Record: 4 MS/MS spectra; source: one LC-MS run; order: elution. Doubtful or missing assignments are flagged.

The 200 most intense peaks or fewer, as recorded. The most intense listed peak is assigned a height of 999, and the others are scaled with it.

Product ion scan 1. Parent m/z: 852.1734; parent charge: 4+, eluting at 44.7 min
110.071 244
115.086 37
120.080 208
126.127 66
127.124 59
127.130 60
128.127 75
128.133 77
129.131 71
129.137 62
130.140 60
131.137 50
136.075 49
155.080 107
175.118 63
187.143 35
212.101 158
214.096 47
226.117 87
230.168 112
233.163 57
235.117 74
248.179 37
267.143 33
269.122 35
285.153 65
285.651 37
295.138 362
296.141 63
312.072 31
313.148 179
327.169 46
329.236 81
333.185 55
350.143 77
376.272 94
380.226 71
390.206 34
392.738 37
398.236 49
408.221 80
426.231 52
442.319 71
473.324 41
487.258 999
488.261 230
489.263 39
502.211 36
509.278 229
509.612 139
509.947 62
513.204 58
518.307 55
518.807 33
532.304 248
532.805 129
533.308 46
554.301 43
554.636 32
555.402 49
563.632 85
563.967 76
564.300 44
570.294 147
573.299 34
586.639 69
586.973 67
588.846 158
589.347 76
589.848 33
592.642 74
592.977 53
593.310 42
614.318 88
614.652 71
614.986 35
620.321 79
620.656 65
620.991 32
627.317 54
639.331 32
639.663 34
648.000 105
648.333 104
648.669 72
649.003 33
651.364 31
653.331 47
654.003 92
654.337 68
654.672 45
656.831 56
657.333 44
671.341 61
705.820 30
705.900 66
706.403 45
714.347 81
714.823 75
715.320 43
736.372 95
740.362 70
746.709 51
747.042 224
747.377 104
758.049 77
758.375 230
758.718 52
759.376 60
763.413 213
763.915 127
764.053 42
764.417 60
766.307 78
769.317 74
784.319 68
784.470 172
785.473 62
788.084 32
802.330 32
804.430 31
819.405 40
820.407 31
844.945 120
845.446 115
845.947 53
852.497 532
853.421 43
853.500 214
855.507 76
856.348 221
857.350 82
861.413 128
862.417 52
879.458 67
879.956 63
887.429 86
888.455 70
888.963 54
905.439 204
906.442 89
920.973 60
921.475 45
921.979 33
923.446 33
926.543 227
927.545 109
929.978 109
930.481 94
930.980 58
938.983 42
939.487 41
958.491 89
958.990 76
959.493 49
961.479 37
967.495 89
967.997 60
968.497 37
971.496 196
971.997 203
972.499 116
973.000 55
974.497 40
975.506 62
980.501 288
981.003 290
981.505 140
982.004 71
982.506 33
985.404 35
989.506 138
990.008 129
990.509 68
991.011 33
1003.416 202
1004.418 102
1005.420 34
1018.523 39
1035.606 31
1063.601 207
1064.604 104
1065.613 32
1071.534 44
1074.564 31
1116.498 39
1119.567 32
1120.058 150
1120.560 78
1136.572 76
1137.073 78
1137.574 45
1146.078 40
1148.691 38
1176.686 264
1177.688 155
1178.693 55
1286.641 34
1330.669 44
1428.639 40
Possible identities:
* (tmt)-VILNDAAHLPHDYSTTPGGTLFSTT(ph)PGGTR 99%
Elemental formula: C144[13C]4H231N39[15N]O50P
Calculated mass: 3404.6605 Da
Order not shown by the fragments: N4-D5, P10-H11, P17-T20, T24-T25, G28-T29
Fragment matches:
175.118: y1
333.185: y3
390.206: y4
487.258: y5
769.317: y7
856.348: y8
1003.416: y9
502.211: y9++
1116.498: y10
1428.639: y14
714.823: y14++
329.236: b1
442.319: b2
555.402: b3
784.470: b5
855.507: b6
926.543: b7
1063.601: b8
532.304: b8++
1176.686: b9
588.846: b9++
705.900: b11++
763.413: b12++
509.278: b12+++
844.945: b13++
563.632: b13+++
888.455: b14++
592.642: b14+++
938.983: b15++
989.506: b16++
764.053: b20+++
570.294: y6-H3PO4
285.651: y6-H3PO4++
671.341: y7-H3PO4
758.375: y8-H3PO4
905.439: y9-H3PO4
985.404: y9-H2O
1018.523: y10-H3PO4
1119.567: y11-H3PO4
1330.669: y14-H3PO4
705.820: y14-H2O++
879.458: b14-H2O++
929.978: b15-H2O++
980.501: b16-H2O++
1136.572: b20-H2O++
1035.606: a8
1148.691: a9
155.080: int. PG
212.101: int. PGG
235.117: int. PH
313.148: int. TPGG
350.143: int. PHD
426.231: int. PGGTL
513.204: int. PHDY
573.299: int. PGGTLF
110.071: imm H
120.080: imm F
136.075: imm Y
230.168: whole tag
126.127: reporter ion
127.124: reporter ion
127.130: reporter ion
128.127: reporter ion
128.133: reporter ion
129.131: reporter ion
129.137: reporter ion
130.140: reporter ion
131.137: reporter ion
488.261: y5 M+1
489.263: y5 M+2
509.612: b12+++ M+1
509.947: b12+++ M+2
532.805: b8++ M+1
533.308: b8++ M+2
563.967: b13+++ M+1
564.300: b13+++ M+2
589.347: b9++ M+1
589.848: b9++ M+2
592.977: b14+++ M+1
593.310: b14+++ M+2
706.403: b11++ M+1
715.320: y14++ M+1
759.376: y8-H3PO4 M+1
763.915: b12++ M+1
764.417: b12++ M+2
785.473: b5 M+1
845.446: b13++ M+1
845.947: b13++ M+2
857.350: y8 M+1
879.956: b14-H2O++ M+1
888.963: b14++ M+1
906.442: y9-H3PO4 M+1
927.545: b7 M+1
930.481: b15-H2O++ M+1
930.980: b15-H2O++ M+2
939.487: b15++ M+1
981.003: b16-H2O++ M+1
981.505: b16-H2O++ M+2
982.004: b16-H2O++ M+3
990.008: b16++ M+1
990.509: b16++ M+2
991.011: b16++ M+3
1004.418: y9 M+1
1005.420: y9 M+2
1064.604: b8 M+1
1065.613: b8 M+2
1137.073: b20-H2O++ M+1
1137.574: b20-H2O++ M+2
1177.688: b9 M+1
1178.693: b9 M+2

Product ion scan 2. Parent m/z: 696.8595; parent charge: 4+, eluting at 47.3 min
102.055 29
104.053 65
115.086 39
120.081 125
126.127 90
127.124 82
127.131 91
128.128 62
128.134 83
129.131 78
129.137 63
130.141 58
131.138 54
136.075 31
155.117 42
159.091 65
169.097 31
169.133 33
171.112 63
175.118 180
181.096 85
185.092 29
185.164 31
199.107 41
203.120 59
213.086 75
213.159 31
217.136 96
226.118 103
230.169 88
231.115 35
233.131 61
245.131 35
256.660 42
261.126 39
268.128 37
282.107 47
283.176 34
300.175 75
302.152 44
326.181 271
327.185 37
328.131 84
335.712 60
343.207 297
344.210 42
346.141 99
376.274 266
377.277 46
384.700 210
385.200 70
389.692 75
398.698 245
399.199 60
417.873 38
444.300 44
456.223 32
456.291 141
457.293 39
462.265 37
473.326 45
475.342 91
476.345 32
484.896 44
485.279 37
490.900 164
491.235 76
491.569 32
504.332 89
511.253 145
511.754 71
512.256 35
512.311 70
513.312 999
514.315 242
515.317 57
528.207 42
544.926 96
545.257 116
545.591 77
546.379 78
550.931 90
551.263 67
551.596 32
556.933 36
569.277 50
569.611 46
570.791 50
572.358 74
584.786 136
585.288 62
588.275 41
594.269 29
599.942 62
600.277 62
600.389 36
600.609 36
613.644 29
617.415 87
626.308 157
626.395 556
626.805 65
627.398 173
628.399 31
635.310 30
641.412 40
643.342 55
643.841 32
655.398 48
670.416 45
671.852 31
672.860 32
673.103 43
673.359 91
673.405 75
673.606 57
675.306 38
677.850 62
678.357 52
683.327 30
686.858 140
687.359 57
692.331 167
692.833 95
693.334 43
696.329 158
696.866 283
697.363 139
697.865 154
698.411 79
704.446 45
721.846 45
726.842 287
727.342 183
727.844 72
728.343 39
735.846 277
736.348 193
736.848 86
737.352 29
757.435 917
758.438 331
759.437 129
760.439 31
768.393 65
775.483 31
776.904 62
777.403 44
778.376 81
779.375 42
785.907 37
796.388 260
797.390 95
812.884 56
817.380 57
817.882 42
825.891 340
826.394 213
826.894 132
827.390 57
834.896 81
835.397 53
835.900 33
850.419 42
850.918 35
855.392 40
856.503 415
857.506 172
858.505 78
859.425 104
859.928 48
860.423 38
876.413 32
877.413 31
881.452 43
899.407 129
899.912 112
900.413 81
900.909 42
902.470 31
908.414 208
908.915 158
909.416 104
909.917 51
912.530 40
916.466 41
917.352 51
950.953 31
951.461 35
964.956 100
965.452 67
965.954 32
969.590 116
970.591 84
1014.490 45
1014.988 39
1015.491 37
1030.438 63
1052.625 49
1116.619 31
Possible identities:
* (tmt)-RGS(ph)SVPQFTNSPTM(ox)IVMIGLPAR 95%
Elemental formula: C115[13C]4H200N32[15N]O37PS2
Calculated mass: 2783.4066 Da
Order not shown by the fragments: R1-V5, P6-Q7, P12-T13, P21-A22
Fragment matches:
175.118: y1
343.207: y3
456.291: y4
513.312: y5
626.395: y6
757.435: y7
856.503: y8
969.590: y9
1116.619: y10
796.388: b5
398.698: b5++
511.253: b7++
584.786: b8++
635.310: b9++
692.331: b10++
735.846: b11++
834.896: b13++
908.414: b14++
964.956: b15++
1014.490: b16++
326.181: y3-NH3
1052.625: y10-CH4SO
512.311: b3-H3PO4
256.660: b3-H3PO4++
300.175: b4-H3PO4++
778.376: b5-H2O
389.692: b5-H2O++
876.413: b6-NH3
462.265: b7-H3PO4++
626.308: b9-H2O++
643.342: b10-H3PO4++
683.327: b10-H2O++
686.858: b11-H3PO4++
726.842: b11-H2O++
785.907: b13-H3PO4++
825.891: b13-H2O++
859.425: b14-H3PO4++
899.407: b14-H2O++
768.393: a5
169.097: int. PA
171.112: int. IG
181.096: int. PT-H2O
185.092: int. SP
185.164: int. IV-CO
199.107: int. PT
203.120: int. VM-CO
213.159: int. IV
217.136: int. MI-CO
226.118: int. PQ
231.115: int. VM
233.131: int. M(ox)I-CO
245.131: int. MI
261.126: int. M(ox)I
302.152: int. MIG
328.131: int. PTM(ox)-H2O
346.141: int. PTM(ox)
491.235: int. M(ox)IVM
588.275: int. PQFTN
675.306: int. PQFTNS
104.053: imm M
120.081: imm F
230.169: whole tag
126.127: reporter ion
127.124: reporter ion
127.131: reporter ion
128.128: reporter ion
128.134: reporter ion
129.131: reporter ion
129.137: reporter ion
130.141: reporter ion
131.138: reporter ion
327.185: y3-NH3 M+1
344.210: y3 M+1
399.199: b5++ M+1
457.293: y4 M+1
511.754: b7++ M+1
512.256: b7++ M+2
514.315: y5 M+1
515.317: y5 M+2
585.288: b8++ M+1
626.805: b9-H2O++ M+1
627.398: y6 M+1
628.399: y6 M+2
643.841: b10-H3PO4++ M+1
687.359: b11-H3PO4++ M+1
692.833: b10++ M+1
693.334: b10++ M+2
727.342: b11-H2O++ M+1
727.844: b11-H2O++ M+2
728.343: b11-H2O++ M+3
736.348: b11++ M+1
736.848: b11++ M+2
737.352: b11++ M+3
758.438: y7 M+1
759.437: y7 M+2
760.439: y7 M+3
779.375: b5-H2O M+1
797.390: b5 M+1
826.394: b13-H2O++ M+1
826.894: b13-H2O++ M+2
827.390: b13-H2O++ M+3
835.397: b13++ M+1
835.900: b13++ M+2
857.506: y8 M+1
858.505: y8 M+2
859.928: b14-H3PO4++ M+1
860.423: b14-H3PO4++ M+2
877.413: b6-NH3 M+1
899.912: b14-H2O++ M+1
900.413: b14-H2O++ M+2
900.909: b14-H2O++ M+3
908.915: b14++ M+1
909.416: b14++ M+2
909.917: b14++ M+3
965.452: b15++ M+1
965.954: b15++ M+2
970.591: y9 M+1
1014.988: b16++ M+1
1015.491: b16++ M+2

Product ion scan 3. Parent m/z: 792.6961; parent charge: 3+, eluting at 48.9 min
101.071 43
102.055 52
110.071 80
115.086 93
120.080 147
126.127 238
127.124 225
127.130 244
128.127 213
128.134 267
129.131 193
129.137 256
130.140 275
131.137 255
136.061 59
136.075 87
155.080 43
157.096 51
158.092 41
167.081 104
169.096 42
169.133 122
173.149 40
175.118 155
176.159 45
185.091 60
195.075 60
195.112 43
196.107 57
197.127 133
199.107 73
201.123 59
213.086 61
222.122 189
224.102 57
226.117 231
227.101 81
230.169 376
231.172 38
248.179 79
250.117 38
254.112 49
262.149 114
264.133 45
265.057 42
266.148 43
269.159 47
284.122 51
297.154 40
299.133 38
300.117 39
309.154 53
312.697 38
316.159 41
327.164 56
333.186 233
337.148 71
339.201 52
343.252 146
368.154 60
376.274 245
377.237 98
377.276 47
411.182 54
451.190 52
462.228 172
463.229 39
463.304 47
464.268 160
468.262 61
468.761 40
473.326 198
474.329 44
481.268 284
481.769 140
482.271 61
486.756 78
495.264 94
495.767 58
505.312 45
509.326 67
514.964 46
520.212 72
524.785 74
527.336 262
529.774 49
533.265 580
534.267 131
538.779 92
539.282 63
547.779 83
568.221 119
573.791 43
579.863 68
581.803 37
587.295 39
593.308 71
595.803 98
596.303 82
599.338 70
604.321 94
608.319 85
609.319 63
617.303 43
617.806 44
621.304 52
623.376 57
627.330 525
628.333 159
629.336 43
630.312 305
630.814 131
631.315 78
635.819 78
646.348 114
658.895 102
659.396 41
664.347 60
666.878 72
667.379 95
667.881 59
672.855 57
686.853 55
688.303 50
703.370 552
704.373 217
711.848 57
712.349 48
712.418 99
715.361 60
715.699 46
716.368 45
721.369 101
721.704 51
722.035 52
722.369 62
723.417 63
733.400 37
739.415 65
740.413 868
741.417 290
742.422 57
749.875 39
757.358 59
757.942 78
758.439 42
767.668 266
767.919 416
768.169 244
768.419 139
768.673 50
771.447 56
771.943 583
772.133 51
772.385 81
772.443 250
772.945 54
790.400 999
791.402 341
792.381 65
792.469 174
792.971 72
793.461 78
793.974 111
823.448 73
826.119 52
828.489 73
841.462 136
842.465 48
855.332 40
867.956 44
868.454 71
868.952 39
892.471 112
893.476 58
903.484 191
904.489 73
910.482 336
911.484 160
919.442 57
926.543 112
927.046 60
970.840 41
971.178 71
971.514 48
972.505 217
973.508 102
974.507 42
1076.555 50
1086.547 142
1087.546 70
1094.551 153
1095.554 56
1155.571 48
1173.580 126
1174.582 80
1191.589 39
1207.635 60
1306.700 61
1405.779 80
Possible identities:
* (tmt)-FSYLTS(ph)PSNS(ph)LSGIAEASR 98%
Elemental formula: C94[13C]4H157N24[15N]O39P2
Calculated mass: 2375.0650 Da
Order not shown by the fragments: S6-S10
Fragment matches:
175.118: y1
262.149: y2
333.186: y3
462.228: y4
533.265: y5
646.348: y6
703.370: y7
790.400: y8
903.484: y9
377.237: b1
464.268: b2
627.330: b3
740.413: b4
841.462: b5
158.092: y1-NH3
316.159: y3-NH3
772.385: y8-H2O
972.505: y10-H3PO4
486.756: y10-H3PO4++
1086.547: y11-H3PO4
1173.580: y12-H3PO4
587.295: y12-H3PO4++
635.819: y13-H3PO4++
823.448: b5-H2O
910.482: b6-H3PO4
599.338: a3
712.418: a4
157.096: int. PS-CO
167.081: int. PS-H2O
185.091: int. PS
201.123: int. LS
265.057: int. S(ph)P
299.133: int. PSN
102.055: imm E
120.080: imm F
136.075: imm Y
230.169: whole tag
126.127: reporter ion
127.124: reporter ion
127.130: reporter ion
128.127: reporter ion
128.134: reporter ion
129.131: reporter ion
129.137: reporter ion
130.140: reporter ion
131.137: reporter ion
231.172: whole tag M+1
463.229: y4 M+1
534.267: y5 M+1
628.333: b3 M+1
629.336: b3 M+2
704.373: y7 M+1
741.417: b4 M+1
742.422: b4 M+2
791.402: y8 M+1
842.465: b5 M+1
904.489: y9 M+1
911.484: b6-H3PO4 M+1
973.508: y10-H3PO4 M+1
974.507: y10-H3PO4 M+2
1087.546: y11-H3PO4 M+1
1174.582: y12-H3PO4 M+1

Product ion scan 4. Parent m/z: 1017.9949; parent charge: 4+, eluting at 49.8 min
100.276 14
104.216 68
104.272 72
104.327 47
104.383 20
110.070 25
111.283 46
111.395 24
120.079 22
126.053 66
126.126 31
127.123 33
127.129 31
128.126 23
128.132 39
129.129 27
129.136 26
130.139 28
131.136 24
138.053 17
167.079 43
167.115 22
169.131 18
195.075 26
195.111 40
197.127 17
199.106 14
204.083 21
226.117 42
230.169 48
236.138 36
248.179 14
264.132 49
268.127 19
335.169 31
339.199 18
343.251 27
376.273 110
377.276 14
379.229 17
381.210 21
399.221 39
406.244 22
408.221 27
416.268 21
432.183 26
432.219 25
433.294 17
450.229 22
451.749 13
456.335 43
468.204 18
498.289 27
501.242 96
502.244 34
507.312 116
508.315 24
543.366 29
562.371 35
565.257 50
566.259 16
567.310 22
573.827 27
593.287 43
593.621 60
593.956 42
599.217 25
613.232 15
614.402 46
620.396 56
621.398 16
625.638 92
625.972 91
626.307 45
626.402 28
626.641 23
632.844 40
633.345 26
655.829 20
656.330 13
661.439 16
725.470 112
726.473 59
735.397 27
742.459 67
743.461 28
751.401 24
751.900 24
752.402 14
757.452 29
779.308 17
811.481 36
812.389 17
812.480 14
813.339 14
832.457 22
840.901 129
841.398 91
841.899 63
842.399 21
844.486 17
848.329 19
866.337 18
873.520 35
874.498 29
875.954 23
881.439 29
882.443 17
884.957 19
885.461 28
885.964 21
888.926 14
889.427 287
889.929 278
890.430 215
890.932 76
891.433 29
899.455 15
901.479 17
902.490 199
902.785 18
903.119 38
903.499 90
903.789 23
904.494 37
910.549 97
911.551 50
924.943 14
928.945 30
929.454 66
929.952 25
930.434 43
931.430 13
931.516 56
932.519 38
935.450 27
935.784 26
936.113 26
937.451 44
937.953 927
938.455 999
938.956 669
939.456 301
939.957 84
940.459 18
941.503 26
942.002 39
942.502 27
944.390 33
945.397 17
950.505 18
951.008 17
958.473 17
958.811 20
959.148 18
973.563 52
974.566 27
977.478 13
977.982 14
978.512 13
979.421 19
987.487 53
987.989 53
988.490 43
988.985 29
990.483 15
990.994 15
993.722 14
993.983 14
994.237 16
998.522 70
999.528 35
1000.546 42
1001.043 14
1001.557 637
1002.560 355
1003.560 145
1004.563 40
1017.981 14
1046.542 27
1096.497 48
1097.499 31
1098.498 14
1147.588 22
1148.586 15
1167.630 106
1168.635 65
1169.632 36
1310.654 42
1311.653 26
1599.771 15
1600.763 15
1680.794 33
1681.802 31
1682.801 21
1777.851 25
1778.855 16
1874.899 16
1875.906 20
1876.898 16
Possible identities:
* (tmt)-LLSAQC(cam)VPS(ph)PPAS(ph)PTSLVPPPSADYTDSSHIMK(tmt) 75%
* (tmt)-LLSAQC(cam)VPS(ph)PPASPTS(ph)LVPPPSADYTDSSHIMK(tmt) 15%
* (tmt)-LLSAQC(cam)VPS(ph)PPASPT(ph)SLVPPPSADYTDSSHIMK(tmt) 5%
Fragment matches (best match):
376.273: y1
507.312: y2
620.396: y3
757.452: y4
379.229: y4++
844.486: y5
931.516: y6
1046.542: y7
1147.588: y8
1310.654: y9
655.829: y9++
1680.794: y13
840.901: y13++
1777.851: y14
889.427: y14++
593.287: y14+++
1874.899: y15
937.953: y15++
625.638: y15+++
987.487: y16++
935.450: y24+++
343.251: b1
456.335: b2
543.366: b3
614.402: b4
742.459: b5
902.490: b6
1001.557: b7
928.945: y15-H2O++
885.461: b6-NH3
1167.630: b9-H3PO4
1599.771: b13-H3PO4
874.498: a6
973.563: a7
1017.981: p++++
167.115: int. PP-CO
169.131: int. VP-CO
195.111: int. PP
197.127: int. VP
199.106: int. PT
399.221: int. PTSL
450.229: int. PPPSA
468.204: int. PPSAD
498.289: int. PTSLV
565.257: int. PPPSAD
110.070: imm H
230.169: whole tag
126.126: reporter ion
127.123: reporter ion
127.129: reporter ion
128.126: reporter ion
128.132: reporter ion
129.129: reporter ion
129.136: reporter ion
130.139: reporter ion
131.136: reporter ion
377.276: y1 M+1
508.315: y2 M+1
566.259: int. PPPSAD M+1
593.621: y14+++ M+1
593.956: y14+++ M+2
621.398: y3 M+1
625.972: y15+++ M+1
626.307: y15+++ M+2
626.641: y15+++ M+3
656.330: y9++ M+1
743.461: b5 M+1
841.398: y13++ M+1
841.899: y13++ M+2
842.399: y13++ M+3
889.929: y14++ M+1
890.430: y14++ M+2
890.932: y14++ M+3
903.499: b6 M+1
904.494: b6 M+2
929.454: y15-H2O++ M+1
929.952: y15-H2O++ M+2
932.519: y6 M+1
935.784: y24+++ M+1
936.113: y24+++ M+2
938.455: y15++ M+1
938.956: y15++ M+2
939.456: y15++ M+3
974.566: a7 M+1
987.989: y16++ M+1
988.490: y16++ M+2
988.985: y16++ M+3
1002.560: b7 M+1
1003.560: b7 M+2
1004.563: b7 M+3
1148.586: y8 M+1
1168.635: b9-H3PO4 M+1
1169.632: b9-H3PO4 M+2
1311.653: y9 M+1
1600.763: b13-H3PO4 M+1
1681.802: y13 M+1
1682.801: y13 M+2
1778.855: y14 M+1
1875.906: y15 M+1
1876.898: y15 M+2

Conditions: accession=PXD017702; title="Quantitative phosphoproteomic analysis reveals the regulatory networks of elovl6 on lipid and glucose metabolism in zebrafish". The sample derives from Danio rerio. Recorded for this sample: material: liver; extract: IMAC phosphopeptide enrichment; tmt mix: wild type and elovl6 knockout livers. The peptides come from proteins digested with trypsin. The instrument was Q Exactive Plus, and the fragmentation method was HCD.